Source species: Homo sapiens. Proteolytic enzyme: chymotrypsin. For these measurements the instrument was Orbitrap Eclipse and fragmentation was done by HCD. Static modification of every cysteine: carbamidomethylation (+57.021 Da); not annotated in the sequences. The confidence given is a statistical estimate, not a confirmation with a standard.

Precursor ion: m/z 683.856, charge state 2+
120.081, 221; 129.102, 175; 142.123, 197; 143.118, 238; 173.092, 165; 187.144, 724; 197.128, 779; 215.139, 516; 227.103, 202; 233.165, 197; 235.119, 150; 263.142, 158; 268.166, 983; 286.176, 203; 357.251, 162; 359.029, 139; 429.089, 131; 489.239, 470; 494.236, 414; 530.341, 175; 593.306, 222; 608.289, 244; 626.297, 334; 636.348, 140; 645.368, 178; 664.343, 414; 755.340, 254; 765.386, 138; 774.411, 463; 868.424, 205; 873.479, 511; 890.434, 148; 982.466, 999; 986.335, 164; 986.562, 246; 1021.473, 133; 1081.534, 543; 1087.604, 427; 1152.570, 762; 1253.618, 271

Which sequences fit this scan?
LTAVNLEHPEML 0.99

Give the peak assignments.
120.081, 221 ?; 129.102, 175 ?; 142.123, 197 ?; 143.118, 238 ?; 173.092, 165 internal TA; 187.144, 724 a(2); 197.128, 779 b(2)-H2O; 215.139, 516 b(2); 227.103, 202 internal PE; 233.165, 197 ?; 235.119, 150 internal HP; 263.142, 158 y(2); 268.166, 983 b(3)-H2O; 286.176, 203 b(3); 357.251, 162 ?; 359.029, 139 ?; 429.089, 131 ?; 489.239, 470 y(4); 494.236, 414 internal NLEH; 530.341, 175 ?; 593.306, 222 ?; 608.289, 244 y(5)-H2O; 626.297, 334 y(5); 636.348, 140 ?; 645.368, 178 ?; 664.343, 414 ?; 755.340, 254 y(6); 765.386, 138 ?; 774.411, 463 ?; 868.424, 205 y(7); 873.479, 511 ?; 890.434, 148 ?; 982.466, 999 y(8); 986.335, 164 ?; 986.562, 246 ?; 1021.473, 133 ?; 1081.534, 543 y(9); 1087.604, 427 ?; 1152.570, 762 y(10); 1253.618, 271 y(11)